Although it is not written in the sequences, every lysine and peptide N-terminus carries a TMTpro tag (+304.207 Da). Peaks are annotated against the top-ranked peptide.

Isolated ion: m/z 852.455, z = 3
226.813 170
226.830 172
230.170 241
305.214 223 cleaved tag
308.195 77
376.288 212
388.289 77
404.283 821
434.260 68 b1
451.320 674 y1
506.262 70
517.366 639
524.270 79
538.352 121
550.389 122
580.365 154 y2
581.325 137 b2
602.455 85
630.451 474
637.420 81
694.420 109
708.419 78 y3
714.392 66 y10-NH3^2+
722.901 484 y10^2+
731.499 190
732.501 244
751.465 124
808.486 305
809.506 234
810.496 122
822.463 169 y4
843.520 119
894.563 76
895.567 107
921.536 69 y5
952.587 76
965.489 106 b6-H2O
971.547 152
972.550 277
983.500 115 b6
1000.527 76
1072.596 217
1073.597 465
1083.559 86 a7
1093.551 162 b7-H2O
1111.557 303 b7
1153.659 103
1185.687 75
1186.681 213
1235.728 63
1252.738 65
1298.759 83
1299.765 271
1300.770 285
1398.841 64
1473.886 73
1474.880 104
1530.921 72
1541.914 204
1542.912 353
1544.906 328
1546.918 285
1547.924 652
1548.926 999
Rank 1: EFIDSSQPPLSEVNQEK
Est. probability: 99%
Also possible: none in contention
Modifications: only the fixed ones | Monoisotopic mass: 2554.3412 Da | Matched intensity: 21% | Precursor neutral mass: 2554.343 Da
Probable co-eluting peptide: VLITYGGGSVK (2+), giving b2 517.366, y2 550.389, b3 630.451, y3 637.420, b4 731.499, y5 751.465, y6 808.486, b5 894.563, y7 971.547, y8 1072.596, y9 1185.687, y10 1298.759

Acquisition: Digest: trypsin. Tandem mass spectra were obtained on Orbitrap Fusion Lumos.